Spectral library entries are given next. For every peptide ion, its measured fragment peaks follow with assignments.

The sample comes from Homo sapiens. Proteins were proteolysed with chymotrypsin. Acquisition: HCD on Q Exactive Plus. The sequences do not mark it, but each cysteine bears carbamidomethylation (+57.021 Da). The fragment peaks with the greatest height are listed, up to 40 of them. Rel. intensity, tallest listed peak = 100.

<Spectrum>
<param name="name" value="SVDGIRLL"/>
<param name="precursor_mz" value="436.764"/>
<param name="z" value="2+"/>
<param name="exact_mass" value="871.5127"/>
<mz_array>110.072 114.092 120.081 129.102 132.102 136.076 143.118 159.091 159.113 166.086 182.081 187.108 188.070 205.098 229.155 244.212 251.150 279.171 306.155 324.166 327.214 384.258 392.196 401.286 442.241 458.240 458.309 474.283 500.283 500.784 514.371 514.780 555.322 571.392 574.316 617.342 645.338 668.408 669.394 686.420</mz_array>
<intensity_array>4 6 28 8 10 3 3 2 100 3 2 17 4 2 8 2 1 2 2 5 2 2 1 4 3 3 1 2 2 7 2 2 2 36 2 3 4 3 3 67</intensity_array>
<ion>"" "y1-H2O" "" "" "y1" "" "" "" "a2" "" "" "b2" "" "" "" "" "" "" "" "" "int. GIR" "y3-NH3" "" "y3" "int. DGIR" "" "" "" "" "" "y4" "" "" "y5" "" "" "" "y6-H2O" "y6-NH3" "y6"</ion>
</Spectrum>
Match confidence: probable

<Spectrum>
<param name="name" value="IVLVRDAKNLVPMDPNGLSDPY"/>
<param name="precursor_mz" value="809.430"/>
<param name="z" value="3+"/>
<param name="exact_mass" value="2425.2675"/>
<mz_array>120.081 129.102 136.076 166.086 182.081 185.092 185.165 212.103 213.087 213.160 228.134 269.125 279.134 326.244 344.127 382.209 394.161 566.257 567.246 584.268 597.391 611.388 612.245 696.440 699.293 725.326 767.478 782.948 895.576 896.544 909.371 917.007 927.387 1009.617 1074.579 1122.704 1193.773 1205.511 1221.770 1564.890</mz_array>
<intensity_array>4 4 3 2 4 4 12 3 4 10 3 3 100 3 8 4 8 4 3 15 8 4 3 3 3 5 3 5 3 3 4 3 22 9 7 3 6 4 28 7</intensity_array>
<ion>"" "" "Y immonium" "" "y1" "int. DP-CO" "a2" "int. PN" "int. DP" "b2" "int. NL" "int. PNG" "y2" "b3" "int. PMD" "int. PNGL" "y3" "" "" "int. PNGLSD" "" "b11++" "int. PMDPNG" "b6" "" "" "b7" "b14++" "b8" "" "" "b17++" "" "b9" "b20++" "b10" "a11" "y11" "b11" "b14"</ion>
</Spectrum>
Match confidence: secure

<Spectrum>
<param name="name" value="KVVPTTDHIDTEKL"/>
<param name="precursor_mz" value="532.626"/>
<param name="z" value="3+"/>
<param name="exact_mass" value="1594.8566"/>
<mz_array>101.108 102.055 110.071 120.081 129.102 132.102 136.076 166.086 171.149 175.089 182.081 183.149 210.025 211.144 228.170 231.026 233.167 240.134 260.196 299.243 309.228 322.035 327.239 526.954 552.242 569.771 578.775 605.314 626.308 635.320 684.854 718.402 741.420 780.351 795.348 804.383 832.397 992.425 1010.439 1269.622</mz_array>
<intensity_array>4 4 14 15 100 10 7 5 6 3 4 16 6 8 3 4 6 8 9 3 4 4 9 7 4 5 4 6 5 26 8 4 4 4 4 6 5 3 6 4</intensity_array>
<ion>"a1" "E immonium" "H immonium" "" "" "y1" "" "" "" "" "" "" "" "b2-NH3" "b2" "" "" "" "y2" "a3" "b3-H2O" "" "b3" "precursor-NH3+++" "int. PTTDH" "" "" "y5" "y11-H2O++" "y11++" "y12++" "y6" "b7" "" "" "" "" "" "" "y11"</ion>
</Spectrum>
Match confidence: secure

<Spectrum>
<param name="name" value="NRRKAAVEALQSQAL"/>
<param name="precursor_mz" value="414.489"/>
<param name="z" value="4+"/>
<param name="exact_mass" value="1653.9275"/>
<mz_array>101.071 105.066 110.071 120.081 129.102 132.102 136.076 156.077 159.092 173.128 177.102 181.061 188.070 198.087 201.123 203.139 216.098 219.149 327.127 332.861 416.746 436.247 453.245 463.269 479.597 484.790 485.603 498.788 516.313 518.821 523.297 541.333 555.330 563.843 564.275 617.363 619.360 623.314 653.871 662.880</mz_array>
<intensity_array>30 7 23 23 40 37 8 11 10 36 9 7 9 10 8 8 16 10 7 6 8 7 9 35 8 40 22 100 9 6 6 22 75 11 6 18 40 9 22 6</intensity_array>
<ion>"Q immonium" "" "" "" "" "y1" "" "" "" "" "" "" "" "int. QS-H2O" "" "y2" "int. QS" "" "" "b9+++" "" "" "" "b8++" "" "" "" "b9++" "" "" "" "" "b10++" "" "" "" "b11++" "" "b12-H2O++" "b12++"</ion>
</Spectrum>
Match confidence: secure